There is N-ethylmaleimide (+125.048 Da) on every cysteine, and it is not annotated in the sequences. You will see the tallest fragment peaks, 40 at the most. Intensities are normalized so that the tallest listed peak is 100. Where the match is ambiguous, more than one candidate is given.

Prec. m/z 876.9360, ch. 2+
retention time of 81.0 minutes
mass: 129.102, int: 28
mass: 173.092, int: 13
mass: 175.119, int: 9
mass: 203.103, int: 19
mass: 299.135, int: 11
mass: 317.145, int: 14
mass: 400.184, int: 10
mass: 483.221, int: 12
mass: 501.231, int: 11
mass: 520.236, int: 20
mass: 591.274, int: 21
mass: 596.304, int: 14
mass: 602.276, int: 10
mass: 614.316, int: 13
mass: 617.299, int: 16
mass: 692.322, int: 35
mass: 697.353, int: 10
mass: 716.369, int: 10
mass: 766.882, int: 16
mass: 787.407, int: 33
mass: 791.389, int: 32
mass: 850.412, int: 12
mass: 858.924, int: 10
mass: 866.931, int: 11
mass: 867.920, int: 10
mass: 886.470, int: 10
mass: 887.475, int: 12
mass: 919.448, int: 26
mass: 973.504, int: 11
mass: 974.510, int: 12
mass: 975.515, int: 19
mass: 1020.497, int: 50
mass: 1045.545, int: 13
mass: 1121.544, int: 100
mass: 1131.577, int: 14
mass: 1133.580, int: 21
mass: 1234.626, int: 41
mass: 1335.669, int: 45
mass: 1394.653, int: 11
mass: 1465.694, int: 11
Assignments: 173.092 int(TA) | 175.119 y1 | 203.103 b2 | 299.135 int(TSQ-H2O) | 317.145 int(TSQ) | 400.184 b4-H2O | 501.231 b5-H2O | 520.236 y4 | 591.274 y5 | 614.316 b6-H2O | 692.322 y6 | 766.882 y14-H2O^2+ | 791.389 y7 | 919.448 y8 | 1020.497 y9 | 1121.544 y10 | 1234.626 y11 | 1335.669 y12
Best hit: TTSQTLTTQVTASEER
Chance of being right: 99%
Could also be: none in contention
Mods: none; Chemical formula: C70H121N21O31; Calculated mass: 1751.8537 Da; Mass error: +2.1 ppm; Explained intensity: 61%; Bonds covered: 11 of 15; From protein: Uncharacterized protein, isoform G (CG14261, A0A0B4LHR8); Location: 683-698; Neutral mass: 1751.857 Da; Order taken from the database: S3-Q4, S13-E15

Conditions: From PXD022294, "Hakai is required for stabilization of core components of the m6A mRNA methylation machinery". Organism of origin: Drosophila melanogaster. Experimental condition: strain: S2R+; material: cells; genotype: control knockdown (lacZ dsRNA). Protease for the digest: trypsin. Fragmentation by HCD; spectra measured on Q Exactive Plus.